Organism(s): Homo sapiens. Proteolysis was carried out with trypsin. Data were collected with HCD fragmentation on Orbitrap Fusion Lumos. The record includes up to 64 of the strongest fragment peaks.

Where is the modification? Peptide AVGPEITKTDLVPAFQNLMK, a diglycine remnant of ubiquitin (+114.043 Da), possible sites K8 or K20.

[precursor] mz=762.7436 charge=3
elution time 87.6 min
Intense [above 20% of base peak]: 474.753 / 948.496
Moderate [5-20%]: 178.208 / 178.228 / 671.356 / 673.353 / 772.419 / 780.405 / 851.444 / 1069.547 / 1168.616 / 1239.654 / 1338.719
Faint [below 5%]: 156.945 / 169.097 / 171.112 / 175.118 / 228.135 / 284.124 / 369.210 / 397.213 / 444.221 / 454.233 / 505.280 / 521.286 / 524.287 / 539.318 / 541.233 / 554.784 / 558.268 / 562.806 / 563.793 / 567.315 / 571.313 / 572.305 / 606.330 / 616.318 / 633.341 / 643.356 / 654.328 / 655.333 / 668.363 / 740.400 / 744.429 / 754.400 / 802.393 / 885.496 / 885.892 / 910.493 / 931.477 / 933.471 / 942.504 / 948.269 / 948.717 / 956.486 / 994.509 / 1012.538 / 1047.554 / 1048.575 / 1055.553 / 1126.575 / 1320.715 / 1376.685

The position is K8, as in AVGPEITK(gg)TDLVPAFQNLMK. y8++ at 474.753, y6+ at 780.405 and y8+ at 948.496: consistent with K8, not with K20.

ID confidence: 0.99
Peak identities: 169.097 -> internal PA; 171.112 -> b2+; 228.135 -> b3+; 284.124 -> internal GPE; 444.221 -> internal PAFQ; 454.233 -> b5+; 474.753 -> y8++; 505.280 -> y4+; 524.287 -> y9++; 539.318 -> a6+; 554.784 -> b10-H2O++; 558.268 -> internal PAFQN; 563.793 -> b10++; 567.315 -> b6+; 572.305 -> internal K(gg)TDL; 616.318 -> y5-NH3+; 633.341 -> y5+; 668.363 -> b7+; 671.356 -> internal PAFQNL; 780.405 -> y6+; 851.444 -> y7+; 910.493 -> b8+; 931.477 -> y8-NH3+; 948.496 -> y8+; 994.509 -> b9-NH3+; 1047.554 -> y9+; 1126.575 -> b10+; 1239.654 -> b11+; 1320.715 -> b12-H2O+; 1338.719 -> b12+